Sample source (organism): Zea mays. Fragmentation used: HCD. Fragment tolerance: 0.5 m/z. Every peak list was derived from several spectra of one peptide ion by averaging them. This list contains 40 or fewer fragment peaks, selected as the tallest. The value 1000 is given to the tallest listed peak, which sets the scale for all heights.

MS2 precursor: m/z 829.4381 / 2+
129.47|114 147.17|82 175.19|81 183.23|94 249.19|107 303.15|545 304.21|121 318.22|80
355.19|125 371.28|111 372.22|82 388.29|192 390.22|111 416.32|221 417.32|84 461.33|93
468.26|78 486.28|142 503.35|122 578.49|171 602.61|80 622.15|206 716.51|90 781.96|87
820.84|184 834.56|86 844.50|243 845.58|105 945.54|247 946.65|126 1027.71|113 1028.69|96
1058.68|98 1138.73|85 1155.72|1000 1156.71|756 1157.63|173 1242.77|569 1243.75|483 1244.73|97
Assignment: MGNISPLTGANGEIRK [99%]
Mods: none
Calculated monoisotopic mass: 1656.8617 Da
Peak identities: y1 at 147.17, b3 at 303.15, a4 at 388.29, y3 or b4 at 416.32, b5-17 at 486.28, b5 at 503.35, y11^2 at 578.49, y5 at 602.61, y12^2 at 622.15, y6 at 716.51, y8 at 844.50, y8+i at 845.58, y9 at 945.54, y9+i at 946.65, y10 at 1058.68, y11-17 at 1138.73, y11 at 1155.72, y11+i at 1156.71, y12 at 1242.77, y12+i at 1243.75